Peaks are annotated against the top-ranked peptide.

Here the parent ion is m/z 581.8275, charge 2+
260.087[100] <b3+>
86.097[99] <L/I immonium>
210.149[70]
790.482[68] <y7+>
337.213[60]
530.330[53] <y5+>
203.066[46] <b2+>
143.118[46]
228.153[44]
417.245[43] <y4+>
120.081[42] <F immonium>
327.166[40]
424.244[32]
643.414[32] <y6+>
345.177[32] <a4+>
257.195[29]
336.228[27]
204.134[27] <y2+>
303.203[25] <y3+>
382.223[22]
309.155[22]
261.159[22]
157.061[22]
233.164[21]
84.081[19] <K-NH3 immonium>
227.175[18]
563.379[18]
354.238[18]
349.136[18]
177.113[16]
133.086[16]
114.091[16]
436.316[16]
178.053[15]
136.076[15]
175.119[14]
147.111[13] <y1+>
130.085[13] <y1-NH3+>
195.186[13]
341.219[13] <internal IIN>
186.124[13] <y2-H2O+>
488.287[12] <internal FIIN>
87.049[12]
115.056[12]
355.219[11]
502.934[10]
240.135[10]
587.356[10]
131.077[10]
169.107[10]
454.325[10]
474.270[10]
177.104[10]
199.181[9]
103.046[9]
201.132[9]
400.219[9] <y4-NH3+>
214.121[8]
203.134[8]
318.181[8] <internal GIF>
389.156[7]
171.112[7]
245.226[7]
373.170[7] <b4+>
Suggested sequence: SDGIFIINVGK - near certain
PTMs: none
Chemical formula: C53H87N13O16
Monoisotopic mass: 1161.6394 Da
Explained intensity: 45%
Bond coverage: 9 of 10
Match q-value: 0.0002
Observed mass: 1161.640 Da

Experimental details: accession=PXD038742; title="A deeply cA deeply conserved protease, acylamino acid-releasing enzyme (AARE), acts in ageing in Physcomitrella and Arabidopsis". Experimental condition: organism: Physcomitrella patens. Proteins were proteolysed with trypsin. Measurements were performed with Q Exactive as the instrument.